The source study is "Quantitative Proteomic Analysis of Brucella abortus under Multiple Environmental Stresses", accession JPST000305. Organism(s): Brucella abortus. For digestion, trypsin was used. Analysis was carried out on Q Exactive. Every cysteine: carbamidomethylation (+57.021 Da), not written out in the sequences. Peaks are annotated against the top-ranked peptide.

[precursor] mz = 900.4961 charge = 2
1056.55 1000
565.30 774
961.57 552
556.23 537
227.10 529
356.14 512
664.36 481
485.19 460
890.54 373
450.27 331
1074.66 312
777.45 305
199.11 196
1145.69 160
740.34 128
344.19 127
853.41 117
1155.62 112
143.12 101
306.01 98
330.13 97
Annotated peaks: 450.27: y4+, 565.30: y5+, 664.36: y6+, 777.45: y7+, 890.54: y8+, 961.57: y9+, 1074.66: y10+, 1145.69: y11+, 143.12: a2+, 199.11: int(PE-CO), 227.10: int(PE), 330.13: int(EEA), 356.14: int(PEE), 485.19: int(PEEE), 556.23: int(PEEEA)
What it could be:
- GIPEEEAIALIVN(deam)GFVK | 99%
Elemental formula: C83H134N18O26 | Calculated mass: 1798.9717 Da | Precursor mass error: +3.3 ppm | Bonds covered: 8 of 16 | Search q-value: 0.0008 | Protein match: Fe-S cluster assembly protein SufB (BruAb1_0940, Q57DI0) | Residues the ladder does not order: G1-E6, G14-K17